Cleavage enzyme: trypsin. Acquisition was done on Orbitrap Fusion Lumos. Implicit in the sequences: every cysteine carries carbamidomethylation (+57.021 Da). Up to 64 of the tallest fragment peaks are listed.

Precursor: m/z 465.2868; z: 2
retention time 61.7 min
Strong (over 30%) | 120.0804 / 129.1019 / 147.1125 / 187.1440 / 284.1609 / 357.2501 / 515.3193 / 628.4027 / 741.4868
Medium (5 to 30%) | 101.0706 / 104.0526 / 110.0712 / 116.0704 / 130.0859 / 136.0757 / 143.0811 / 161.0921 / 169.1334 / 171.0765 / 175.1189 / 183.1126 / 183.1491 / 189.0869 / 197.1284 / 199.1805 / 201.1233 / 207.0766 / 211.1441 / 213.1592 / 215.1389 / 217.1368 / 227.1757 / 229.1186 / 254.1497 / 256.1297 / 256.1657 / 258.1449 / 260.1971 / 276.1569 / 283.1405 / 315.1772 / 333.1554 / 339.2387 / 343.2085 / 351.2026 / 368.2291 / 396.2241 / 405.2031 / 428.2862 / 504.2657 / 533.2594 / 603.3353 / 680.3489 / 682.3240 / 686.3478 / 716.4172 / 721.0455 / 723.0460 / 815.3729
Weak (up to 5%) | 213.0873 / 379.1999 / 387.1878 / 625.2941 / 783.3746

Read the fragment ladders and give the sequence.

Precursor (2+) at m/z 465.2868: neutral mass 928.559 Da.

y series | from C-terminus | start H2O + H+ (19.018):
y1 147.1125: +128.0947 = K
y2 260.1971: +113.0846 = L/I
y3 357.2501: +97.0530 = P
y4 428.2862: +71.0361 = A
y5 515.3193: +87.0331 = S
y6 628.4027: +113.0834 = L/I
y7 741.4868: +113.0841 = L/I
End of the y ladder to MH+: 188.08 = perhaps G + M, or S + T (order unknown)

Sequence with mass gaps: <188.08>LLSAPLK. Mass does not tell L from I, so L stands for either.

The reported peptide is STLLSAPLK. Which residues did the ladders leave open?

Gap 188.08 -> ST (188.080)
Calculated mass 928.559 Da; observed 928.559 Da.

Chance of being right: 99%
What each peak is:
y_1-H2O 129.1019
y_1-NH3 130.0859
y_1 147.1125
a_2 161.0921
b_2-H2O 171.0765
int(LS-H2O) 183.1126
int(PL-CO) 183.1491
int(TL-CO) 187.1440
b_2 189.0869
int(TL-H2O) 197.1284
int(LL-CO) 199.1805
int(LS) 201.1233
int(PL) 211.1441
int(TL) 215.1389
int(LL) 227.1757
int(SAP) 256.1297
y_2 260.1971
b_3-H2O 284.1609
y_3-H2O 339.2387
y_3 357.2501
y_4 428.2862
y_5 515.3193
y_6 628.4027
y_7 741.4868